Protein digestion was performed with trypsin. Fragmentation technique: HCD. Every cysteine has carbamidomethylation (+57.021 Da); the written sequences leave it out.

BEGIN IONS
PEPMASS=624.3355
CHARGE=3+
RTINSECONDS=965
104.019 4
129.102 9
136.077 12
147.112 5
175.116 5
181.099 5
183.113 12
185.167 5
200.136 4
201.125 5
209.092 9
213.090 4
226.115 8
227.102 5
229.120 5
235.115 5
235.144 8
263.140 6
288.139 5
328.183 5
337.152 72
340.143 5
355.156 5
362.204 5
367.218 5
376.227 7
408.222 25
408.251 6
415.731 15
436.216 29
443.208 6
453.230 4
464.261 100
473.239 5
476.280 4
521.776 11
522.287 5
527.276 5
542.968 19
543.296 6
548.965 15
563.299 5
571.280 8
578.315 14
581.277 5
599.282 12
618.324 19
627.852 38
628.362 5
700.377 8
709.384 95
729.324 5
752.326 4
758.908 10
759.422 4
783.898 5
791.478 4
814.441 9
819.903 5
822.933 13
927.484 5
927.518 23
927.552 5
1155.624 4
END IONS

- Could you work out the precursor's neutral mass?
  It comes to 1869.985 Da, via (m/z − 1.00728) × 3.

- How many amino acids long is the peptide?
  16 amino acid residues.

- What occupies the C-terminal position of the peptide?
  Residue: lysine (K).

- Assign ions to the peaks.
  129.102 is y1-18, 136.077 is immonium Y, 147.112 is y1, 183.113 is int. LS-18, 201.125 is int. LS, 209.092 is b2-18, 227.102 is b2, 229.120 is int. LD, 235.144 is int. VY-28, 263.140 is int. VY, 328.183 is int. VLD, 337.152 is b3-18, 355.156 is b3, 362.204 is int. VYV, 415.731 is y7^2+, 436.216 is b4-18, 464.261 is y8^2+, 476.280 is y4, 521.776 is y9^2+, 548.965 is y14^3+, 578.315 is y10^2+, 599.282 is b5-18, 618.324 is prec-18^3+, 627.852 is y11^2+, 700.377 is y12-18^2+, 709.384 is y12^2+, 758.908 is y13^2+, 814.441 is y14-17^2+, 822.933 is y14^2+, 927.518 is y8, 1155.624 is y10

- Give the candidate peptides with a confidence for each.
  EPQVYVLDPPKEELSK - 0.99